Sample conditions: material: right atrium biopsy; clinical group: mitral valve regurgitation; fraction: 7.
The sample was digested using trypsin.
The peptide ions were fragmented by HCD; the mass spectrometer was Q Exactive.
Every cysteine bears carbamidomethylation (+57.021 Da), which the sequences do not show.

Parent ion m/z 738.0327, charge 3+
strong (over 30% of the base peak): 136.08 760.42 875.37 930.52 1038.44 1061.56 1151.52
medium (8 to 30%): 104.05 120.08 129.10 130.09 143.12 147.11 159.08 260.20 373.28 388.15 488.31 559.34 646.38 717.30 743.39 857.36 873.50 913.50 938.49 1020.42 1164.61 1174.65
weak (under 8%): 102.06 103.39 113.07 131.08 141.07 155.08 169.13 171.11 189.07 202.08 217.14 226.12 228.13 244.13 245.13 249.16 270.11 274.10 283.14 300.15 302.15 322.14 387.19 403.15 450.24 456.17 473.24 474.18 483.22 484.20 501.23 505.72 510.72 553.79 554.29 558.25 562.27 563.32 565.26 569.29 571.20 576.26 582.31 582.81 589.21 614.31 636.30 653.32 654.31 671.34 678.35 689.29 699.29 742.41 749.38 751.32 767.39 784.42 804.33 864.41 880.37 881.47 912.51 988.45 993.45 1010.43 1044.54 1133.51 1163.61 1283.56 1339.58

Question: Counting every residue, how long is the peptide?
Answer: Its length is 21 residues.

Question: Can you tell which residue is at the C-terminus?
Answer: K = lysine.

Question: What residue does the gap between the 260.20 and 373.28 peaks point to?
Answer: Difference 113.08, in line with leucine or isoleucine (L/I) (residue mass 113.08).

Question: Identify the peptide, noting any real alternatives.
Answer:
* GTEDADKSAYLMGLNSADLLK, 99%

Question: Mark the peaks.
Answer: 102.06 is Imm-E; 104.05 is Imm-M; 129.10 is y1-18; 130.09 is y1-17; 131.08 is a2; 136.08 is Imm-Y; 141.07 is b2-18; 143.12 is int. GL-28; 147.11 is y1; 159.08 is b2; 171.11 is int. GL; 189.07 is int. MG; 202.08 is int. NS; 217.14 is int. LM-28; 228.13 is int. LN; 244.13 is int. DK; 245.13 is int. LM; 260.20 is y2; 270.11 is b3-18; 274.10 is int. SAD; 300.15 is int. ADL; 302.15 is int. LMG; 322.14 is int. SAY; 373.28 is y3; 387.19 is int. SADL; 388.15 is int. NSAD; 403.15 is b4; 450.24 is int. KSAY; 456.17 is b5-18; 474.18 is b5; 488.31 is y4; 510.72 is b10-18^2; 559.34 is y5; 571.20 is b6-18; 576.26 is b11^2; 589.21 is b6; 646.38 is y6; 699.29 is b7-18; 717.30 is b7; 742.41 is y7-18; 743.39 is y7-17; 760.42 is y7; 804.33 is b8; 857.36 is b9-18; 873.50 is y8; 875.37 is b9; 912.51 is y9-18; 913.50 is y9-17; 930.52 is y9; 1020.42 is b10-18; 1038.44 is b10; 1044.54 is y10-17; 1061.56 is y10; 1133.51 is b11-18; 1151.52 is b11; 1174.65 is y11; 1339.58 is b13

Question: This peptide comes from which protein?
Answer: Myosin-6 (MYH6, P13533), residues 378 to 398.